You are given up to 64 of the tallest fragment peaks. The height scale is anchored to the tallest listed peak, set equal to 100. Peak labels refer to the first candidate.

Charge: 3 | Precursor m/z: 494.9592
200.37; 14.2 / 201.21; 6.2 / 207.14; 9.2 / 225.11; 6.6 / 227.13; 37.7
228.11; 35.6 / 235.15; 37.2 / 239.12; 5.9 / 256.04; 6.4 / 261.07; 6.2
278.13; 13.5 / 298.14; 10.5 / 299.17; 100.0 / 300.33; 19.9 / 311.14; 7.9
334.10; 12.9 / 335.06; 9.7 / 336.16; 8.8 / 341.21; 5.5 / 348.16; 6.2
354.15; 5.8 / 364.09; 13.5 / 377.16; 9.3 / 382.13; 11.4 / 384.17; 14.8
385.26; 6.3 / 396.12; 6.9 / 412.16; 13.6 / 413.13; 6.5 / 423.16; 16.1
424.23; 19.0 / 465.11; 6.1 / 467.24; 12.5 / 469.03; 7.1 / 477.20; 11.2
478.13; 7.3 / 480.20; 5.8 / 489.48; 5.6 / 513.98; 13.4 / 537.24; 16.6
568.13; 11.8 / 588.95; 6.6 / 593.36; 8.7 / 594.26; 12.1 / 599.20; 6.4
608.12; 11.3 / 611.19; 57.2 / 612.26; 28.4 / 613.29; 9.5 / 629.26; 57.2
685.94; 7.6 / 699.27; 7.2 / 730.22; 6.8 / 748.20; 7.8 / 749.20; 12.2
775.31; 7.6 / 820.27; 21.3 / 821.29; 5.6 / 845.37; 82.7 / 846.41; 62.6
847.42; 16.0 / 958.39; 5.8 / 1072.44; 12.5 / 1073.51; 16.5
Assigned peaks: 278.13 (y2+) | 377.16 (y3+) | 611.19 (y5+) | 748.20 (y6+) | 845.37 (y7+) | 423.16 (y7++) | 958.39 (y8+) | 480.20 (y8++) | 1072.44 (y9+) | 537.24 (y9++) | 593.36 (y10++) | 629.26 (y11++) | 227.13 (b2+) | 298.14 (b3+) | 261.07 (y2-NH3+) | 594.26 (y5-NH3+ or b11-H2O++) | 612.26 (y5+ 13C)
Proposed sequence: LIAINIPHPHVMK (very strong)
Modified residues: none | Monoisotopic mass: 1481.8541 Da | Precursor error: +1.1 ppm | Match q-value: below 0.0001 | Species: Bacillus subtilis | Observed mass: 1481.856 Da | Order not shown by the fragments: P9-H10, M12-K13

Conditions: Material from Bacillus subtilis subsp. subtilis NCIB 3610 = ATCC 6051 = DSM 10 was analysed. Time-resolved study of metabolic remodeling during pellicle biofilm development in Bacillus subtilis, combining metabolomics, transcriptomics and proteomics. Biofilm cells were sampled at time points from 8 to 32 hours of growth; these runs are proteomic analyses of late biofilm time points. Experimental condition: strain: NCIB 3610; material: pellicle biofilm cells; time: 28 h. The sample was digested using trypsin. How were the ions fragmented? By HCD. Fragment m/z values are accurate only to about 0.5.